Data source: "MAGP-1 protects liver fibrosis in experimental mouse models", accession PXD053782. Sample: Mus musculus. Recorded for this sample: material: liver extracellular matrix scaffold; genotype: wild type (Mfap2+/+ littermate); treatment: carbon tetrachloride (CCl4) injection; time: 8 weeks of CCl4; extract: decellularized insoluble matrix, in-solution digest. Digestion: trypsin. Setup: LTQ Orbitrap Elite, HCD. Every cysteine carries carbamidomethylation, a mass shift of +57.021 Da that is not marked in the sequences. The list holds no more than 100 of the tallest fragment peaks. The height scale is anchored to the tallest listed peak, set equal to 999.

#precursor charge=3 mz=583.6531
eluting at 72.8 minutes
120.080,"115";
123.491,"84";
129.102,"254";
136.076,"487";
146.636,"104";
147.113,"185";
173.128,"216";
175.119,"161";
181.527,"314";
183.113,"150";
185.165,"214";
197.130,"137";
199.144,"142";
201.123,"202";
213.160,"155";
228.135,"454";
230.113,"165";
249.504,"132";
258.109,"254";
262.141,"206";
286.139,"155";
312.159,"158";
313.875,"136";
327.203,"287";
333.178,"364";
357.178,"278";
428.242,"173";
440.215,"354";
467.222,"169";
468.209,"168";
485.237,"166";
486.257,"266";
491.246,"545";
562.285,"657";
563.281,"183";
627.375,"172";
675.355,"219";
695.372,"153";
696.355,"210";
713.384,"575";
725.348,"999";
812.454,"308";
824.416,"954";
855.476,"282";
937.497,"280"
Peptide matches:
* VTEGVLNVIVYASAADK: 0.99
Modified residues: none | Formula: C78H129N19O26 | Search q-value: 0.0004 | Source protein: RNA-binding protein 47 (Rbm47, Q91WT8) | Protein positions: 174-190 | Precursor neutral mass: 1747.937 Da
Matched peaks:
  129.10 y1-H2O
  136.08 immonium Y
  147.11 y1
  173.13 a2
  183.11 b2-H2O
  185.17 internal VL-CO
  201.12 b2
  213.16 internal VL
  228.14 internal LN
  230.11 internal ASA
  258.11 internal AAD
  262.14 y2
  286.14 internal EGV
  312.16 b3-H2O
  327.20 internal VLN
  333.18 y3
  486.26 b5
  491.25 y5
  562.29 y6
  695.37 b7-H2O
  696.36 b7-NH3
  713.38 b7
  725.35 y7
  812.45 b8
  824.42 y8
  937.50 y9